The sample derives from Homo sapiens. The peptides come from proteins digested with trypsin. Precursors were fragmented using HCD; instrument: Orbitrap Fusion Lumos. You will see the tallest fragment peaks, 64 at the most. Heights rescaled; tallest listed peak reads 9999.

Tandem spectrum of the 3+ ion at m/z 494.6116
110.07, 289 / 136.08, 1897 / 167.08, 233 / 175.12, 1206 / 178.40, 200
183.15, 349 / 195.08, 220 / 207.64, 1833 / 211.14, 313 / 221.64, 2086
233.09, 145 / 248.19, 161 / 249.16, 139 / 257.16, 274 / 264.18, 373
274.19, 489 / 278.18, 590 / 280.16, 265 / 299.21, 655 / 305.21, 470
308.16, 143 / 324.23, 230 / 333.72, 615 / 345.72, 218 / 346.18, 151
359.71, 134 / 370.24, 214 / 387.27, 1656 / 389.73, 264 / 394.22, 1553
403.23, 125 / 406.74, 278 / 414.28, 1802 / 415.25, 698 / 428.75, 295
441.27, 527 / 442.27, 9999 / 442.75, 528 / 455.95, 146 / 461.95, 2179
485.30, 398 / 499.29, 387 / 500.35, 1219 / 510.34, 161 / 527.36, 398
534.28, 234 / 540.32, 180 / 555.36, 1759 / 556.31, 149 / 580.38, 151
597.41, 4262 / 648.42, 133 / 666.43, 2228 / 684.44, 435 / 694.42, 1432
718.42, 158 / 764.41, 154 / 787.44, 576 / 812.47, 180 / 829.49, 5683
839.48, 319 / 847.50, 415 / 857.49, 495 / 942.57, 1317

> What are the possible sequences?
(tmtpro)-HIYS(ph)PIIVR
P(correct): 0.99
Competing matches: none

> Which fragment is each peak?
mz,ion
175.12,y1
274.19,y2
387.27,y3
500.35,y4
597.41,y5
299.21,y5++
764.41,y6
442.27,b1
221.64,b1++
555.36,b2
278.18,b2++
718.42,b3
359.71,b3++
257.16,y2-NH3
370.24,y3-NH3
580.38,y5-NH3
666.43,y6-H3PO4
333.72,y6-H3PO4++
829.49,y7-H3PO4
415.25,y7-H3PO4++
942.57,y8-H3PO4
787.44,b4-H3PO4
394.22,b4-H3PO4++
442.75,b5-H3PO4++
499.29,b6-H3PO4++
414.28,a1
527.36,a2
461.95,precursor-H3PO4+++
183.15,internal-PI-CO
211.14,internal-PI
324.23,internal-PII
110.07,Imm-H
136.08,Imm-Y
305.21,intact tag

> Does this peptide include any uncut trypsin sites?
It has none.

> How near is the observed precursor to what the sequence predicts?
Taking 494.6115 as the calculated m/z, the error equals +0.1 ppm.

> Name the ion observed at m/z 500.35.
The signal at m/z 500.35 corresponds to y4, namely the last 4 residues (IIVR), charge 1+.

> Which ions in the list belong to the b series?
b1, b2 and b3.